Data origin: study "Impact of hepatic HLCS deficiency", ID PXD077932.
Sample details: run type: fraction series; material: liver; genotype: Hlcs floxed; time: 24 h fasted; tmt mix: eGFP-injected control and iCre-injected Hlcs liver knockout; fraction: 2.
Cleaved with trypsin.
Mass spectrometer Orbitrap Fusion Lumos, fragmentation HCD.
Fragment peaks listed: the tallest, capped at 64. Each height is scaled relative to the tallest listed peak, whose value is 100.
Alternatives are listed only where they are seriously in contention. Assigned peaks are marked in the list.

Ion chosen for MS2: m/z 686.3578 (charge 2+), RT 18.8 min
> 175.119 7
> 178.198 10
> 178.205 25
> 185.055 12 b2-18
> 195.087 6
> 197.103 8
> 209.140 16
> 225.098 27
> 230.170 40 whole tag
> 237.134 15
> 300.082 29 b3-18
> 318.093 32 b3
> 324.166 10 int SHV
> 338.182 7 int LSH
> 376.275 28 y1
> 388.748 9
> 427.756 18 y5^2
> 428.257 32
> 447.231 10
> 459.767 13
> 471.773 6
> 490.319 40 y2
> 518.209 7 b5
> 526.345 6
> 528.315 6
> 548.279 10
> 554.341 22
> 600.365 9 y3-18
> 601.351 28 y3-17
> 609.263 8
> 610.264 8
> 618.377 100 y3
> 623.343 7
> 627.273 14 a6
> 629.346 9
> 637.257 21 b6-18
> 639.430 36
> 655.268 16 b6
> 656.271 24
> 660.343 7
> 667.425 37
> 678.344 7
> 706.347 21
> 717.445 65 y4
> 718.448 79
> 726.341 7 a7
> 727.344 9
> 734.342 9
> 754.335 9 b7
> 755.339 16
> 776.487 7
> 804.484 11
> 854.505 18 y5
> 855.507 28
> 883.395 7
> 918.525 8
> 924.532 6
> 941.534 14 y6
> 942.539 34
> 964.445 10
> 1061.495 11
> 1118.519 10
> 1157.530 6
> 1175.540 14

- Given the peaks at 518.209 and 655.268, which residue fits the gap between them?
  The peaks are 137.059 apart, matching histidine (H) with residue mass 137.059.

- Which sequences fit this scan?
  1. DSDLSHVQNK[+229.1629] (confidence 0.99)

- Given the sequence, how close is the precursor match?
  m/z calculated: 686.3569. Resulting error: +1.3 ppm.

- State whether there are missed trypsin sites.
  No site was missed.

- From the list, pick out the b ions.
  b3, b5, b6 and b7.